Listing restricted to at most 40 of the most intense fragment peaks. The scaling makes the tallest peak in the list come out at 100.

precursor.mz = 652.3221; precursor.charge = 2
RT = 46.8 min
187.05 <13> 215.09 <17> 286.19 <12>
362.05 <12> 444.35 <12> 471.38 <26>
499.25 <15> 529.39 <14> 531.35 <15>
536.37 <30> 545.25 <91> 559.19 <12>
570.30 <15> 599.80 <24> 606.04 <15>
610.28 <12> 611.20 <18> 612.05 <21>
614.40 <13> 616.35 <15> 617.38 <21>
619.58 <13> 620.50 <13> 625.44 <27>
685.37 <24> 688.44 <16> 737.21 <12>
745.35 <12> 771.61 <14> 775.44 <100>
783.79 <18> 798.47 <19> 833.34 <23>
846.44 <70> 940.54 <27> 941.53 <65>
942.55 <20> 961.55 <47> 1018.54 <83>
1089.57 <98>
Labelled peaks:
444.35 → y4
688.44 → y6
775.44 → y7
846.44 → y8
961.55 → y9
1018.54 → y10
1089.57 → y11
545.25 → y11^2
215.09 → b2
286.19 → b3
529.39 → b6
616.35 → b7
745.35 → b8
536.37 → y11-H2O^2
187.05 → a2
Putative IDs:
#1 DVAGDASES[+27.9949]ALLK [probable]
Elemental formula: C54H90N14O23; Monoisotopic mass: 1302.6303 Da; Intensity explained: 56%; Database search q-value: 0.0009

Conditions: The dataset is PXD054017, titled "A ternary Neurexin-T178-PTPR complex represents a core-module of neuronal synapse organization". Species listed for the study: Mus musculus and Rattus norvegicus. Sample conditions: material: brain membrane fraction; treatment: affinity purification with anti-GBRA1; method: Orbitrap Elite, CID top10. Protease used: trypsin. Low-resolution MS/MS; allow 0.5 m/z on fragment masses.